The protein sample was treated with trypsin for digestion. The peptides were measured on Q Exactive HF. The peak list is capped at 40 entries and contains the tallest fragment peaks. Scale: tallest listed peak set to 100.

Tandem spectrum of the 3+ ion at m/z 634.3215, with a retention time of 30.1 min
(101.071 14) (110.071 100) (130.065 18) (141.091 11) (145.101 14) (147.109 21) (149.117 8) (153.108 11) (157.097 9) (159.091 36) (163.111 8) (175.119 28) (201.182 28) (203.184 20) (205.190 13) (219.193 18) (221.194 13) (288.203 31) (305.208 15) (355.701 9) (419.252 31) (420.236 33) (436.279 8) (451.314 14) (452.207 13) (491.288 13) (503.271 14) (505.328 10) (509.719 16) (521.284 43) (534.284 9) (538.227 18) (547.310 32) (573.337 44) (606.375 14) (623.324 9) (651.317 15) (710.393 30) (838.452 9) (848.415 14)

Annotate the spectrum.
y1 = 175.119, y2 = 288.203, y5 = 573.337, y6 = 710.393, y6++ = 355.701, y7 = 838.452, b1 = 419.252, b2 = 547.310, b4 = 848.415, int(GV) = 157.097, immonium Q = 101.071, immonium H = 110.071, immonium W = 159.091

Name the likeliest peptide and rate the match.
(itraq8)-NQWDNTQHGVELR, 99%